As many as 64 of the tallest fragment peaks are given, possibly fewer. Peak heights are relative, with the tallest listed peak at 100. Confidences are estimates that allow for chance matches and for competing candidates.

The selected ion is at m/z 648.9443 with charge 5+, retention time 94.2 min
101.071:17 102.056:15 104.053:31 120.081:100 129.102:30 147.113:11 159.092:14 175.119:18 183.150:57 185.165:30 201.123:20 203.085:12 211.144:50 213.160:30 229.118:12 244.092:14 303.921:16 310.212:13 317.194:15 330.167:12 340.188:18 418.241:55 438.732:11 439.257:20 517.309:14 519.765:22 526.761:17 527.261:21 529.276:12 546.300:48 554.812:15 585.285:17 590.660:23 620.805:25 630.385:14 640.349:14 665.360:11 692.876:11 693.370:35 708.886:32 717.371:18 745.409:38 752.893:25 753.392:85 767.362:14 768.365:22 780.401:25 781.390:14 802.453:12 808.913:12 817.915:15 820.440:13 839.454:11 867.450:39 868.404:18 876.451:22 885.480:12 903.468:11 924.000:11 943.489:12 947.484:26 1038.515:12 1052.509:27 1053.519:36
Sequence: KHLVESTNEMAPLKVWQLQDLSFQTAAR
Reliability: 0.90
Could also be: none found
Mods: none | Elemental formula: C144H230N40O43S | Precursor mass error: +2.8 ppm | Cleavages seen: 10 of 27 | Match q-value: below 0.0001 | Protein match: UDP-glucose:glycoprotein glucosyltransferase 1 (Uggt1, Q6P5E4) | Residues: 306-333 | Observed mass: 3239.685 Da
Fragment assignments:
101.071 17 Imm-Q
102.056 15 Imm-E
104.053 31 Imm-M
120.081 100 Imm-F
129.102 30 ?
147.113 11 ?
159.092 14 Imm-W
175.119 18 y1
183.150 57 ?
185.165 30 ?
201.123 20 ?
203.085 12 ?
211.144 50 ?
213.160 30 ?
229.118 12 ?
244.092 14 ?
303.921 16 ?
310.212 13 ?
317.194 15 y3
330.167 12 ?
340.188 18 ?
418.241 55 y4
438.732 11 y8-NH3^2
439.257 20 ?
517.309 14 ?
519.765 22 b9^2
526.761 17 ?
527.261 21 ?
529.276 12 y5-NH3
546.300 48 y5
554.812 15 ?
585.285 17 b10^2
590.660 23 ?
620.805 25 b11^2
630.385 14 ?
640.349 14 ?
665.360 11 ?
692.876 11 ?
693.370 35 y6
708.886 32 ?
717.371 18 ?
745.409 38 ?
752.893 25 ?
753.392 85 ?
767.362 14 ?
768.365 22 ?
780.401 25 y7
781.390 14 ?
802.453 12 ?
808.913 12 ?
817.915 15 ?
820.440 13 ?
839.454 11 b15^2
867.450 39 ?
868.404 18 ?
876.451 22 y8-NH3
885.480 12 ?
903.468 11 ?
924.000 11 ?
943.489 12 ?
947.484 26 ?
1038.515 12 b9
1052.509 27 ?
1053.519 36 ?

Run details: The origin of the sample is Mus musculus. Recorded for this sample: genotype: wild type; health: healthy. Cleavage enzyme: trypsin. For these measurements the instrument was Q Exactive HF-X and fragmentation was done by HCD.